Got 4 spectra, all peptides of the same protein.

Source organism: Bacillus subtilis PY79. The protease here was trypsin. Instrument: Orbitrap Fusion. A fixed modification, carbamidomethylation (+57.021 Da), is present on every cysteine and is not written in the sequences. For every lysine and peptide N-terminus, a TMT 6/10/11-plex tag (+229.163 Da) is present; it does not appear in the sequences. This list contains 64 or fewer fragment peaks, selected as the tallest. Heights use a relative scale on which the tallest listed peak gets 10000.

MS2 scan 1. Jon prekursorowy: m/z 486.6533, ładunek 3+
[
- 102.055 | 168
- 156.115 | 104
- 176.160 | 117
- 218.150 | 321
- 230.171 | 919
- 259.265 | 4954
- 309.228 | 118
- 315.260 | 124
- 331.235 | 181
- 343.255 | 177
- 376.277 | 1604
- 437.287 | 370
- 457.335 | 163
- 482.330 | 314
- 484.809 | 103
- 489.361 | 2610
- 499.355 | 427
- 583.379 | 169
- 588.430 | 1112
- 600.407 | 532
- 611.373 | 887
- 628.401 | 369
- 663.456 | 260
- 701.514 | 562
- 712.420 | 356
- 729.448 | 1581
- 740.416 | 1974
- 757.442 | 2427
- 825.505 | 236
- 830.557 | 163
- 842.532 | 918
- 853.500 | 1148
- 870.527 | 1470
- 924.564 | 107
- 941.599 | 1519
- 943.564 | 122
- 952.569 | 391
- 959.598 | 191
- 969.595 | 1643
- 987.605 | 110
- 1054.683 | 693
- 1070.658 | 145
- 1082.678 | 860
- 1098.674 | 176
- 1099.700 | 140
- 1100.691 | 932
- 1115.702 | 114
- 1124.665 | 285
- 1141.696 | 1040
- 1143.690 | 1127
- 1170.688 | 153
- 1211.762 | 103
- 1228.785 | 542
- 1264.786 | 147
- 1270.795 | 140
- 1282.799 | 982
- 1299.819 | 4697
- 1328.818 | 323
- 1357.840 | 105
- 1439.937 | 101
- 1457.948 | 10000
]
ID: LREELVLK (confidence 0.99)
What each peak is:
E immonium	102.055
cleaved tag	230.171
a1	315.260
b1	343.255
y1	376.277
b2-NH3	482.330
y2	489.361
b2	499.355
y3	588.430
a3	600.407
b3-NH3	611.373
b3	628.401
y4	701.514
a4	729.448
b4-NH3	740.416
b4	757.442
y5	830.557
a5	842.532
b5-NH3	853.500
b5	870.527
a6	941.599
b6-NH3	952.569
y6	959.598
b6	969.595
a7	1054.683
b7	1082.678
y7-NH3	1098.674
y7	1115.702
precursor	1457.948

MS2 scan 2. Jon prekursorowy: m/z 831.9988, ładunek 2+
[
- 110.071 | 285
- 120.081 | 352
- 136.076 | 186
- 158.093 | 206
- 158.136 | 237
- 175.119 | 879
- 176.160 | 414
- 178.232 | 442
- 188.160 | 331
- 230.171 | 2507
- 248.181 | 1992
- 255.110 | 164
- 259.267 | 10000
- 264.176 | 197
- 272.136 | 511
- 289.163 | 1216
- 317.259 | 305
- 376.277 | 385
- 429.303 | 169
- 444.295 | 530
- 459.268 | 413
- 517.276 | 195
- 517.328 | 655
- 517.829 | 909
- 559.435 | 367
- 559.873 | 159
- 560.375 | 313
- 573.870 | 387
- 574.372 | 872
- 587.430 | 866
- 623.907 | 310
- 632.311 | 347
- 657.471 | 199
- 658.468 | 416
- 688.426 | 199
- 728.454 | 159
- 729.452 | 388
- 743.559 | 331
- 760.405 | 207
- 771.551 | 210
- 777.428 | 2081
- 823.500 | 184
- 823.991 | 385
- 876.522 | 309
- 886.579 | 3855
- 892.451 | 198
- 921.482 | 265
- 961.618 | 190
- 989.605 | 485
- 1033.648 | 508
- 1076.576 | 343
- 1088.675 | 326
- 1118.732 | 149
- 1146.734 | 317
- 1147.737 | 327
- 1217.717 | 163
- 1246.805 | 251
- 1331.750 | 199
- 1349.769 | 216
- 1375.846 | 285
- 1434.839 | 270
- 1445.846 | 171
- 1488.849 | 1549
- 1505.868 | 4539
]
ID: KAIDFLVENR (confidence 0.99)
What each peak is:
F immonium	120.081
y1-NH3	158.093
y1	175.119
cleaved tag	230.171
y2-NH3	272.136
y2	289.163
y4	517.276
b5^2	517.328
a1	559.435
b6^2	573.870
b1	587.430
b2	658.468
a3	743.559
y6-NH3	760.405
b3	771.551
y6	777.428
b4	886.579
y7	892.451
b5	1033.648
y9	1076.576
a6	1118.732
b6	1146.734
b6 13C	1147.737

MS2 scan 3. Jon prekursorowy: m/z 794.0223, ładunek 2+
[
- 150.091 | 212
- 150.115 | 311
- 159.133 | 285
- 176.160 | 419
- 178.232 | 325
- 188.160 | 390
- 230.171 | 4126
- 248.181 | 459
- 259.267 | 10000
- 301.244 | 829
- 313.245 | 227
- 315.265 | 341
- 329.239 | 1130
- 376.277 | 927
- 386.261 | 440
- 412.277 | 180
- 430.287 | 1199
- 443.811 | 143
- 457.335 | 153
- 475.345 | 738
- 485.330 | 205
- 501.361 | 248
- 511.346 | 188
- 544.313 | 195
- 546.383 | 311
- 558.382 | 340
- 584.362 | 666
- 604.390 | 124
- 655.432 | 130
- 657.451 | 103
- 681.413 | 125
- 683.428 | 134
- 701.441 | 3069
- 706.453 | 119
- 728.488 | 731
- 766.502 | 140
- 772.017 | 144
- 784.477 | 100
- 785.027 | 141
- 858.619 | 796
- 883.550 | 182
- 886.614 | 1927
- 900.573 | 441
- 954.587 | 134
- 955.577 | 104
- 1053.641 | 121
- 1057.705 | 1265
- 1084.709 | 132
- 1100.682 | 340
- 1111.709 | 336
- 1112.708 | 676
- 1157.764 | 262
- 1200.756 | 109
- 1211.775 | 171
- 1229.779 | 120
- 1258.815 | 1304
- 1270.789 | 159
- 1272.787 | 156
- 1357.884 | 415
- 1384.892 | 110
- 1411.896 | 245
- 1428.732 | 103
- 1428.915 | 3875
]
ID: VTVKPEVK (confidence 0.99)
What each peak is:
cleaved tag	230.171
a1	301.244
b1	329.239
y1	376.277
b2-H2O	412.277
b2	430.287
b4^2	443.811
y2-H2O	457.335
y2	475.345
a3	501.361
b3-H2O	511.346
int. TVK	558.382
int. KPE	584.362
y3	604.390
int. TVKP	655.432
y4-H2O	683.428
y4	701.441
precursor-H2O^2	785.027
a4	858.619
b4	886.614
a6	1084.709
b6	1112.708
y6	1157.764
b7	1211.775
y7	1258.815

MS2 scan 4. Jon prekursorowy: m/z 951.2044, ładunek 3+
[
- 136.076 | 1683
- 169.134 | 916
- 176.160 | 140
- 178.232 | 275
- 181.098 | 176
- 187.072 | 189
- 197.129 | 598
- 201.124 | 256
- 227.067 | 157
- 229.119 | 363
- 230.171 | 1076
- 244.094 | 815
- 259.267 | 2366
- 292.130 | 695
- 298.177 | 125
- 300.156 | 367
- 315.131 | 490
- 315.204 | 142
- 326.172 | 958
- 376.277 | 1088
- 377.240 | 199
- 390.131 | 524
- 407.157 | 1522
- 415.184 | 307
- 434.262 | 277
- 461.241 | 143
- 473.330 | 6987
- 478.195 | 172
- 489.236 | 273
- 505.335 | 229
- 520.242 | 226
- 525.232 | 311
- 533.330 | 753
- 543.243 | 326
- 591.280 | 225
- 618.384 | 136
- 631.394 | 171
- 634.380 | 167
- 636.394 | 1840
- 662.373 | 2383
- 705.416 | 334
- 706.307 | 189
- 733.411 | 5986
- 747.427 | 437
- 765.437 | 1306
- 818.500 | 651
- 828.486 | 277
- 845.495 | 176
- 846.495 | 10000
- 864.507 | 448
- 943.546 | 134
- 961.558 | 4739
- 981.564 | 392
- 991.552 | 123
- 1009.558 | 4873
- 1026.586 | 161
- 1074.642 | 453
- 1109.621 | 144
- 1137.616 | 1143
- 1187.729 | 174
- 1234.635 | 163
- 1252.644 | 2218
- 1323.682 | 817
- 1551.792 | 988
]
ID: FGVEALYQDALDILLPVEYPK (confidence 0.99)
What each peak is:
Y immonium	136.076
int. PV-CO	169.134
int. DA	187.072
int. PV	197.129
int. VE-CO	201.124
int. VE	229.119
cleaved tag	230.171
int. QD	244.094
int. YQ	292.130
int. VEA	300.156
int. QDA	315.131
int. PVE	326.172
y1	376.277
b1	377.240
int. YQD	407.157
int. DALD	415.184
b2	434.262
y2	473.330
int. YQDA	478.195
int. PVEY	489.236
a3	505.335
int. LYQD	520.242
b3	533.330
y3-H2O	618.384
a4	634.380
y3	636.394
b4	662.373
a5	705.416
b5	733.411
y4-H2O	747.427
y4	765.437
a6	818.500
b6-H2O	828.486
b6	846.495
y5	864.507
y6-H2O	943.546
y6	961.558
a7	981.564
b7-H2O	991.552
b7	1009.558
y7	1074.642
a8	1109.621
b8	1137.616
y8	1187.729
b9-H2O	1234.635
b9	1252.644
b10	1323.682
b12	1551.792

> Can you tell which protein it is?
Trigger factor (tig, P80698).

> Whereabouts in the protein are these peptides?
FGVEALYQDALDILLPVEYPK (58-78), VTVKPEVK (110-117), LREELVLK (288-295), KAIDFLVENR (415-424).

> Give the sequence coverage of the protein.
Of the 424 residues in the protein, the peptides cover 47, or 11%.